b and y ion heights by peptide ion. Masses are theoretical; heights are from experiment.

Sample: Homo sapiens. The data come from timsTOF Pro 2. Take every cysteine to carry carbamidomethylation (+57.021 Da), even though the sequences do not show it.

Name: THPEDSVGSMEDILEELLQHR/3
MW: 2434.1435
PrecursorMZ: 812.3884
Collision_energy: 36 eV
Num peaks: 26
312.1779 100 y2
336.1666 71 b3
440.2365 53 y3
519.2905 24 y8^2
585.7402 63 b11^2
643.2537 83 b12^2
666.4045 66 y5
697.8674 76 y11^2
699.7957 66 b13^2
766.3366 64 b7
795.4471 76 y6
823.3581 52 b8
835.4143 73 y14^2
910.3901 34 b9
924.4897 58 y7
928.4645 65 y16^2
1037.5739 43 y8
1041.4305 58 b10
1062.4937 16 b19^2
1099.0258 65 y19^2
1150.6578 62 y9
1170.4731 43 b11
1265.6848 51 y10
1285.5001 54 b12
1511.6682 15 b14
1669.8214 52 y14

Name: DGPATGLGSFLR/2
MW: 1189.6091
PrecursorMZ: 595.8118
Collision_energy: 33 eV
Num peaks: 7
499.2147 43 b6
579.3250 100 y5
612.2988 61 b7
692.4090 51 y6
749.4304 82 y7
850.4781 55 y8
921.5153 22 y9

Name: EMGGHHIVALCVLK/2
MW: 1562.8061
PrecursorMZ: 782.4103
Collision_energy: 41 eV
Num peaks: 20
260.1969 32 y2
359.2653 42 y3
512.1922 100 b5
519.2960 28 y4
632.3800 13 y5
649.2511 100 b6
703.4171 47 y6
762.3351 79 b7
802.4855 40 y7
861.4036 35 b8
915.5696 24 y8
932.4407 29 b9
1045.5248 79 b10
1052.6285 95 y9
1189.6874 9 y10
1205.5554 34 b11
1246.7089 37 y11
1303.7303 21 y12
1304.6238 20 b12
1417.7079 18 b13

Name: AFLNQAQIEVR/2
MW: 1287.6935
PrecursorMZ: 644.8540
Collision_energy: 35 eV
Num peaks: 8
446.2398 36 b4
516.3140 27 y4
644.3726 19 y5
645.3355 100 b6
715.4097 32 y6
843.4683 43 y7
957.5112 30 y8
1070.5953 69 y9

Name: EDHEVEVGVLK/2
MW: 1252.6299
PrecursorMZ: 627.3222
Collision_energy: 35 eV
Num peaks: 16
260.1969 27 y2
359.2653 48 y3
382.1357 83 b3
416.2867 38 y4
511.1783 49 b4
515.3552 47 y5
610.2467 88 b5
644.3978 20 y6
739.2893 19 b6
743.4662 63 y7
838.3577 29 b7
872.5088 100 y8
895.3792 81 b8
994.4476 6 b9
1009.5677 28 y9
1124.5946 33 y10

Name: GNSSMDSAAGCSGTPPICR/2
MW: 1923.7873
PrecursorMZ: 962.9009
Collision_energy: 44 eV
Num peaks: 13
545.2864 38 y4
592.2031 34 b6
642.3392 100 y5
743.3869 62 y6
750.2723 32 b8
800.4083 35 y7
878.3309 43 b10
887.4404 16 y8
1038.3616 28 b11
1104.4924 32 y10
1125.3936 57 b12
1175.5295 21 y11
1283.4626 25 b14

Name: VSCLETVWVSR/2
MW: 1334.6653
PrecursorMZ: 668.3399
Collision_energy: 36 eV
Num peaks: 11
347.1384 32 b3
361.2194 27 y3
547.2987 100 y4
589.2650 27 b5
646.3671 41 y5
747.4148 78 y6
876.4574 59 y7
975.4604 35 b8
989.5414 50 y8
1149.5721 27 y9
1236.6041 49 y10

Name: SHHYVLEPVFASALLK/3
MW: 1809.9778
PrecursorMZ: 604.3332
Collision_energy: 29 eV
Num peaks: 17
433.7114 100 b7^2
444.3181 40 y4
473.2920 33 y9^2
482.2378 37 b8^2
525.2205 39 b4
531.3501 61 y5
531.7720 53 b9^2
602.3872 47 y6
605.3062 5 b10^2
624.2889 48 b5
737.3729 55 b6
749.4556 35 y7
848.5240 36 y8
866.4155 33 b7
945.5768 14 y9
1062.5367 19 b9
1074.6194 47 y10

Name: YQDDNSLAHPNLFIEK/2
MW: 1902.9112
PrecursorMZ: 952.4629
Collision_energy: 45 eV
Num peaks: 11
389.2395 58 y3
536.3079 80 y4
636.2260 100 b5
649.3920 48 y5
860.4876 89 y7
907.3792 75 b8
997.5466 36 y8
1044.4381 49 b9
1068.5836 77 y9
1181.6677 42 y10
1515.6863 41 b13

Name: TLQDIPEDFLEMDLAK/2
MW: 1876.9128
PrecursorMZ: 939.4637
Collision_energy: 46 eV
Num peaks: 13
343.1976 19 b3
446.2609 36 y4
458.2245 100 b4
571.3086 67 b5
577.3014 53 y5
706.3440 16 y6
819.4280 17 y7
912.4309 26 b8
966.4965 26 y8
1081.5234 41 y9
1210.5660 22 y10
1307.6188 55 y11
1420.7029 24 y12

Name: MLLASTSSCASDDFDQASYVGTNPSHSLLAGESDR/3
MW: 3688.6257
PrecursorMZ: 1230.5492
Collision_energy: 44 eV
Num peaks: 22
358.2159 37 b3
377.1779 57 y3
429.2530 65 b4
516.2850 27 b5
563.2420 46 y5
586.2888 71 y11^2
617.3327 5 b6
634.2791 57 y6
634.8151 100 y12^2
704.3647 75 b7
747.3632 60 y7
770.8712 54 y15^2
791.3968 52 b8
820.4053 95 y16^2
951.4274 59 b9
1022.4645 40 b10
1102.5144 17 y21^2
1224.5236 71 b12
1268.6229 14 y12
1339.5504 51 b13
1450.1254 51 y27^2
1486.6189 33 b14

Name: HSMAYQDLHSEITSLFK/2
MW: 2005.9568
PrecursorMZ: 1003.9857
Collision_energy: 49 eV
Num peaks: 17
294.1812 44 y2
427.1758 67 b4
494.2973 36 y4
590.2391 44 b5
595.3450 100 y5
718.2977 37 b6
833.3246 60 b7
837.4716 58 y7
924.5037 82 y8
946.4088 66 b8
1061.5626 33 y9
1083.4677 40 b9
1174.6466 7 y10
1289.6736 61 y11
1412.6263 31 b12
1417.7322 90 y12
1580.7955 55 y13

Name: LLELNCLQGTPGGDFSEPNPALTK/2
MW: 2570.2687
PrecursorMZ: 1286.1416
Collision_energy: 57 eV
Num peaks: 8
361.2445 100 y3
529.3344 63 y5
743.3756 75 b6
856.4597 60 b7
1103.5731 28 y10
1142.5874 22 b10
1218.6001 60 y11
1429.6958 17 y14

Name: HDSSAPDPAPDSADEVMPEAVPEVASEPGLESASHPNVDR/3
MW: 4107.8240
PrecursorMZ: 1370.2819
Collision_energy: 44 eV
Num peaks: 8
498.1943 56 b5
600.3100 68 y5
710.2740 52 b7
824.4009 100 y7
878.3639 67 b9
995.9769 34 y19^2
1010.4155 86 b20^2
1378.6710 17 y13